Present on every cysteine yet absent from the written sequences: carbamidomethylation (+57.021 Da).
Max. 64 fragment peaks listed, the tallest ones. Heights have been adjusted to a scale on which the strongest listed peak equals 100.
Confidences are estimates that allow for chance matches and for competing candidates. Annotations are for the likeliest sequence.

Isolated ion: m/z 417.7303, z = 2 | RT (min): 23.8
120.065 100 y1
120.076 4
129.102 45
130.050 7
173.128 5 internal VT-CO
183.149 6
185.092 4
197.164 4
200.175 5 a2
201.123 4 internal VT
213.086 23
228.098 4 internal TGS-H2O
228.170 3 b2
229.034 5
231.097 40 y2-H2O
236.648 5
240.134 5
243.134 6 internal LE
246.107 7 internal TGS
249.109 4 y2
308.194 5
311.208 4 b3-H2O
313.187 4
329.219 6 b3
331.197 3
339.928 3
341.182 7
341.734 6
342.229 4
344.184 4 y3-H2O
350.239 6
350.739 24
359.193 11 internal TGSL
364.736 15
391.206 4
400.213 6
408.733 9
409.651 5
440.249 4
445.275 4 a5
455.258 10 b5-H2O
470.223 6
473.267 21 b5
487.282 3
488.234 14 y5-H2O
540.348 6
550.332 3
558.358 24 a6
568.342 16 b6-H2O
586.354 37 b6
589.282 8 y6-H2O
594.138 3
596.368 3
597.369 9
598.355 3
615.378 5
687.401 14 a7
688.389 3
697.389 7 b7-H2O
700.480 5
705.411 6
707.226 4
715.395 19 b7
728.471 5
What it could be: {"KVTGSLET": 0.99}
Modified residues: none; Elemental formula: C35H63N9O14; Calculated mass: 833.4494 Da; Protein's organism: Homo sapiens; Residues whose order the peaks leave open: K1-V2, G4-S5

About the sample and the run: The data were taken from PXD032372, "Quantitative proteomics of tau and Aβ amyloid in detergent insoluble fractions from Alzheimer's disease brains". The biological source of the sample is Homo sapiens. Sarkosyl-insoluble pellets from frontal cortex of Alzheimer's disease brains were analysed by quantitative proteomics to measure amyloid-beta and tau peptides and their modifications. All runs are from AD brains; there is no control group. Conditions of this sample: material: frontal cortex; clinical group: Alzheimer's disease. Protein cleavage by Lys-N. Acquisition details: instrument Orbitrap Eclipse, fragmentation HCD.